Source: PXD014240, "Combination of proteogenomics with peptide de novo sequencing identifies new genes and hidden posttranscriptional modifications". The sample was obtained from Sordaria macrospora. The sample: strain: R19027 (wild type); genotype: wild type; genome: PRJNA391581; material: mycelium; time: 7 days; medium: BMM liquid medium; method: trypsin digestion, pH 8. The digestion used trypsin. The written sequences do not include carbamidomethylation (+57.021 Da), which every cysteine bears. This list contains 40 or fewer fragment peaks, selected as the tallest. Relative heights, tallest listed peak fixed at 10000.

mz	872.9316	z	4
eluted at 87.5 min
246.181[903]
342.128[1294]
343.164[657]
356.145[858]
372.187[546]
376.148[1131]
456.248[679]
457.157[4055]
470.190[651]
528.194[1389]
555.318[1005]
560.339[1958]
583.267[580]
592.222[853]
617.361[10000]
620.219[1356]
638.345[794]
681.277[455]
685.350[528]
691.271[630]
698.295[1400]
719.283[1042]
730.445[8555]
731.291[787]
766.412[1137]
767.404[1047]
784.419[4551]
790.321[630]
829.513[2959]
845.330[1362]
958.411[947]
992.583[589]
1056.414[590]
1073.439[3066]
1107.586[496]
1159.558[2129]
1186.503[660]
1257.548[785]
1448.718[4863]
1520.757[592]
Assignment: LVGADVTQPYDPEENLDIAPDEDYVIGGTGVVK
How sure: probable
Modified residues: none; Calculated mass: 3487.6882 Da; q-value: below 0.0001; Observed mass: 3487.697 Da
Fragment ions:
246.181[903] y2
342.128[1294] int(DPE)
343.164[657] unknown
356.145[858] int(PEE)
372.187[546] unknown
376.148[1131] int(PYD)
456.248[679] b5
457.157[4055] int(PDED)
470.190[651] int(PEEN)
528.194[1389] unknown
555.318[1005] b6
560.339[1958] y6
583.267[580] unknown
592.222[853] unknown
617.361[10000] y7
620.219[1356] int(PDEDY)
638.345[794] b7-H2O
681.277[455] unknown
685.350[528] unknown
691.271[630] unknown
698.295[1400] int(PEENLD)
719.283[1042] int(PDEDYV)
730.445[8555] y8
731.291[787] int(PYDPEE)
766.412[1137] b8-H2O
767.404[1047] unknown
784.419[4551] b8
790.321[630] unknown
829.513[2959] y9
845.330[1362] unknown
958.411[947] unknown
992.583[589] y10
1056.414[590] unknown
1073.439[3066] unknown
1107.586[496] unknown
1159.558[2129] b11
1186.503[660] unknown
1257.548[785] unknown
1448.718[4863] y14
1520.757[592] unknown